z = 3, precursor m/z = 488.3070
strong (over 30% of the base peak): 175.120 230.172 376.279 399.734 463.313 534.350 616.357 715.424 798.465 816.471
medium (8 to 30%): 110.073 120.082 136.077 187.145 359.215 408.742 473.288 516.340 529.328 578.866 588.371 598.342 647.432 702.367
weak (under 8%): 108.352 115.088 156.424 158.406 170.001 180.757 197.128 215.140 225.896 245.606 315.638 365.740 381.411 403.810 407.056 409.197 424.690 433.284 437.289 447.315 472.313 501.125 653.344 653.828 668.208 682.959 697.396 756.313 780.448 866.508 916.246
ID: (tmt)-ELGSVTIASK(tmt) [secure]
Molecular formula: C59[13C]8H117N13[15N]2O20
Mass error: +12.5 ppm
Cleavages seen: 8 of 9
Measured neutral mass: 1461.899 Da
Order taken from the database: L2-G3
Peaks accounted for: {"y1": 376.279, "y2": 463.313, "y3": 534.350, "y4": 647.432, "b1": 359.215, "b3": 529.328, "b4": 616.357, "b5": 715.424, "b6": 816.471, "y3-H2O": 516.340, "y5-H2O^2": 365.740, "b4-H2O": 598.342, "b6-H2O": 798.465, "internal TI-CO": 187.145, "internal TI-H2O": 197.128, "internal TI": 215.140, "tag ion": 230.172}

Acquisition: TMT-labelled peptides; LC-MS/MS with Top10 HCD, isolation window 2, stepped collision energy 45, 60 min gradient. Digestion enzyme: trypsin. For these spectra the fragmentation method was HCD.